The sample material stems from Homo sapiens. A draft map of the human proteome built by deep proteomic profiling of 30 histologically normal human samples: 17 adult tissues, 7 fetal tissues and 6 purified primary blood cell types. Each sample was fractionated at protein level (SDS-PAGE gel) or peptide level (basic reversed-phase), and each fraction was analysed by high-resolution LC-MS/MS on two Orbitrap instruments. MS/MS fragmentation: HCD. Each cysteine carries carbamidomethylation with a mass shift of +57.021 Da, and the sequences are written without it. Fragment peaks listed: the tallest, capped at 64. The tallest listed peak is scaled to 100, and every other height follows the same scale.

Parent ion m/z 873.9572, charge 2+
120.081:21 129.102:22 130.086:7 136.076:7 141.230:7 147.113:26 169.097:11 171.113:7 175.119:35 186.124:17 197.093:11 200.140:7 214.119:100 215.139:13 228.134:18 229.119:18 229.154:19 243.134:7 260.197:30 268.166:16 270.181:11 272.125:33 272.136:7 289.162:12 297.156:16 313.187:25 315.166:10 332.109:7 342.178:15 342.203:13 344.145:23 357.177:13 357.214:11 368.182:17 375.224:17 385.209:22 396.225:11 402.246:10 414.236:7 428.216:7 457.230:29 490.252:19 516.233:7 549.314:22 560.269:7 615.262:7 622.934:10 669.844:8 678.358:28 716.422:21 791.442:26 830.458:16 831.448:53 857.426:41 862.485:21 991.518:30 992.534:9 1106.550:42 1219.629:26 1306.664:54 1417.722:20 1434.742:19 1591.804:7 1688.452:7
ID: VNVQSLDEAIEFINR
Confidence: confident
Modified residues: none
Calculated mass: 1745.8948 Da
Precursor mass error: +2.9 ppm
Explained intensity: 49%
Taxon: Homo sapiens
Precursor neutral mass: 1745.900 Da
Stretches of unproven order: V1-N2
Identified fragments:
214.119	b2
1306.664	y11
1106.550	y9
175.119	y1
991.518	y8
678.358	y5
791.442	y6
1219.629	y10
313.187	b3
549.314	y4
120.081	F immonium
862.485	y7
229.119	internal-LD
228.134	internal-VQ
186.124	a2
297.156	internal-VQS-H2O
342.178	internal-NVQ
215.139	internal-IE-CO
289.162	y2
197.093	b2-NH3
402.246	y3
315.166	internal-VQS
243.134	internal-IE
200.140	internal-VQ-CO
272.136	y2-NH3